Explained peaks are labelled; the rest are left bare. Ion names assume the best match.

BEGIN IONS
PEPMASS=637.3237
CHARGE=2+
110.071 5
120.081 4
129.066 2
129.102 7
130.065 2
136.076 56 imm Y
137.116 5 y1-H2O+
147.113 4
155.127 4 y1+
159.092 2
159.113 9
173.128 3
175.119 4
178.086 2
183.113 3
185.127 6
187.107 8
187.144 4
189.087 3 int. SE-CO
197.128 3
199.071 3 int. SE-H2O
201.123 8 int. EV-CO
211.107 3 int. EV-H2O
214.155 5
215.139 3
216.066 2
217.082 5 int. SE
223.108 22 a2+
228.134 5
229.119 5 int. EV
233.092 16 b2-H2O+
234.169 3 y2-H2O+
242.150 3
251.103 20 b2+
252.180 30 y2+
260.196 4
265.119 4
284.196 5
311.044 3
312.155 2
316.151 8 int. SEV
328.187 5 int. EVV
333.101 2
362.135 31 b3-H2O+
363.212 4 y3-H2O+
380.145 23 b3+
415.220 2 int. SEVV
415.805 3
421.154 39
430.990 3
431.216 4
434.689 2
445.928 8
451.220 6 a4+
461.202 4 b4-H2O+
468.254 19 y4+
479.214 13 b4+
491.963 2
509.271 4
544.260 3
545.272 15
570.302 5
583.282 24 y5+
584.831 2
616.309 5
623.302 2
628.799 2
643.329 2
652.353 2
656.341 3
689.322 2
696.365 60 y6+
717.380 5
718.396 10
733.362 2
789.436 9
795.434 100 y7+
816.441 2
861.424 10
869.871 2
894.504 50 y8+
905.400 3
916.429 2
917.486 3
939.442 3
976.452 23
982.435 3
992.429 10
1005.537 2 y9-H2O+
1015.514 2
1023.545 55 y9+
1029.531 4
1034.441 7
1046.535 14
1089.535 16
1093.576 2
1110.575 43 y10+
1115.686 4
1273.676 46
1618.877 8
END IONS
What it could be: {"YSEVVLDSEPK(+8.01)": 0.99}
Formula: C50[13C]6H88N10[15N]2O21
Mass error: -0.0 ppm
Matched intensity: 61%
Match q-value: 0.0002
From protein: Signaling threshold-regulating transmembrane adapter 1 (SIT1, Q9Y3P8)
Location: 148-158
Precursor neutral mass: 1272.633 Da
Stretches of unproven order: S8-E9

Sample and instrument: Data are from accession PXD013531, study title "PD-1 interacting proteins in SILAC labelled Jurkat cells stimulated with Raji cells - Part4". Sample species: Homo sapiens. Sample conditions: strain: Jurkat T cells with heavy-labelled Raji B cells; material: PD-1-OST affinity-purified complexes from cell lysate; extract: Strep-Tactin affinity purification. The proteins were cleaved with trypsin. Source instrument: Orbitrap Fusion Lumos. Charge deconvolution was applied to those fragments whose charge was readable.